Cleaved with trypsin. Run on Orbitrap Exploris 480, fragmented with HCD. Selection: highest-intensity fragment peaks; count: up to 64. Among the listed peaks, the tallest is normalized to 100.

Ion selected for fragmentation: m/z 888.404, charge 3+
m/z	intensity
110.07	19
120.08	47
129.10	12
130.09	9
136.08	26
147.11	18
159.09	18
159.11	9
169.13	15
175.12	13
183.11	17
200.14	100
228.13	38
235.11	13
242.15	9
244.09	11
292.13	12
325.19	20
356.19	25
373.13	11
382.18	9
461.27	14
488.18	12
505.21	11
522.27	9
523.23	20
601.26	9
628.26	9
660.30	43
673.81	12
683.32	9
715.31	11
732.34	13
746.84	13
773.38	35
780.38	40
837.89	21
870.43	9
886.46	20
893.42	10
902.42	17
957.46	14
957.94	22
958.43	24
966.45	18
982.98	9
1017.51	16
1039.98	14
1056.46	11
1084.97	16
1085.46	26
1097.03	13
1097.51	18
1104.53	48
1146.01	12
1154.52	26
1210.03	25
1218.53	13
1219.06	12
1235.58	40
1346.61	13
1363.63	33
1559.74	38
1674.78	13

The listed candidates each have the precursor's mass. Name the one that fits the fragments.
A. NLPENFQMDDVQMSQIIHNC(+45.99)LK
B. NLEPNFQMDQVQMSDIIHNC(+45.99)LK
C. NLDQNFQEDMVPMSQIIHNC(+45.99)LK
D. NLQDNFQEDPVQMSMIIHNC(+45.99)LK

Option: D; peptide: NLQDNFQEDPVQMSMIIHNC(+45.99)LK.

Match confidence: fairly high
Fragment matches: 110.07 -> immonium H; 120.08 -> immonium F; 129.10 -> y1-H2O; 130.09 -> y1-NH3; 147.11 -> y1; 200.14 -> a2; 228.13 -> b2; 242.15 -> int(LQ); 244.09 -> int(QD); 325.19 -> int(PVQ); 356.19 -> b3; 373.13 -> int(QED); 505.21 -> int(QDNF); 523.23 -> y4; 660.30 -> y5; 673.81 -> y11-NH3(2+); 715.31 -> b6-NH3; 732.34 -> b6; 773.38 -> y6; 780.38 -> y13(2+); 837.89 -> y14(2+); 886.46 -> y7; 893.42 -> y15-H2O(2+); 902.42 -> y15(2+); 957.46 -> y16-H2O(2+); 957.94 -> y16-NH3(2+); 966.45 -> y16(2+); 1017.51 -> y8; 1039.98 -> y17(2+); 1104.53 -> y9; 1146.01 -> y19-NH3(2+); 1154.52 -> y19(2+); 1210.03 -> y20-NH3(2+); 1218.53 -> y20(2+); 1235.58 -> y10; 1346.61 -> y11-NH3; 1363.63 -> y11; 1559.74 -> y13; 1674.78 -> y14